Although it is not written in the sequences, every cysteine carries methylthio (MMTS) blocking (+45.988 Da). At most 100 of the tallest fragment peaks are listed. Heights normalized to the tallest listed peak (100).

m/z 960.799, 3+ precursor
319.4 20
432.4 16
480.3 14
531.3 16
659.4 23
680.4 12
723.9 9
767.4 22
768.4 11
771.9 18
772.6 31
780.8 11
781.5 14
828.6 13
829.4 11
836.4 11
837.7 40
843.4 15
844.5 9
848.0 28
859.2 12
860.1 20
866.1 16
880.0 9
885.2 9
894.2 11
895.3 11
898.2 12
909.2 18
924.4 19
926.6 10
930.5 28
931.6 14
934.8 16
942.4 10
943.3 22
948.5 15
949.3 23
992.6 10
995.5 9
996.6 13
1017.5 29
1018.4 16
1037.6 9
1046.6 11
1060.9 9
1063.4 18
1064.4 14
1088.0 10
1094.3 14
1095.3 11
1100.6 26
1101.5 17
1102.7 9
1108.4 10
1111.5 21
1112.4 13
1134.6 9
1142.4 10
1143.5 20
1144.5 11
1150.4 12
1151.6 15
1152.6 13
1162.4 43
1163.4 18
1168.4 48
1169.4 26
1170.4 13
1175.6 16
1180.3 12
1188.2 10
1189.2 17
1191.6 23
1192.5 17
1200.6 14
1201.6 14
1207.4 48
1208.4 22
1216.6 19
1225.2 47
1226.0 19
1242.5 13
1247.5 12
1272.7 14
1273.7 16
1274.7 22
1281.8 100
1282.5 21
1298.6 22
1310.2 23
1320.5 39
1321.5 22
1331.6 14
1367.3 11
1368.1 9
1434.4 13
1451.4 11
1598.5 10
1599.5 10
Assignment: VTDYVEEEEILNSNDLSSALQVIGSR [high, 90%]
Share of listed intensity explained: 36%; Cleavages seen: 15 of 25; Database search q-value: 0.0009; Source protein: Nascent polypeptide-associated complex subunit alpha-like UBA domain-containing protein (BEMITA_LOCUS2064, A0A9P0EYT5); Protein positions: 46-71; Measured neutral mass: 2879.375 Da; Stretches of unproven order: V1-E7, N14-L16, S25-R26
Labelled peaks: 531.3 (y5); 659.4 (y6); 680.4 (y13++); 723.9 (y14++); 772.6 (y7); 780.8 (y15++); 836.4 (b7); 837.7 (y16++); 843.4 (y8); 844.5 (y8 13C); 894.2 (y17++); 930.5 (y9); 931.6 (y9 13C); 1017.5 (y10); 1018.4 (y10 13C); 1094.3 (b9); 1095.3 (b9 13C); 1111.5 (b20++); 1175.6 (b21++); 1207.4 (b10); 1208.4 (b10 13C); 1225.2 (b22++); 1281.8 (b23++); 1310.2 (b24++); 1320.5 (b11); 1321.5 (b11 13C)

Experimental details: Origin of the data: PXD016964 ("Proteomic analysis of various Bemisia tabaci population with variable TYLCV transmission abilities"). The specimen is from Bemisia tabaci. For digestion, trypsin was used. The mass spectrometer used for acquisition was LTQ Orbitrap Velos. Fragments were measured at unit resolution, so match them within 0.5 m/z.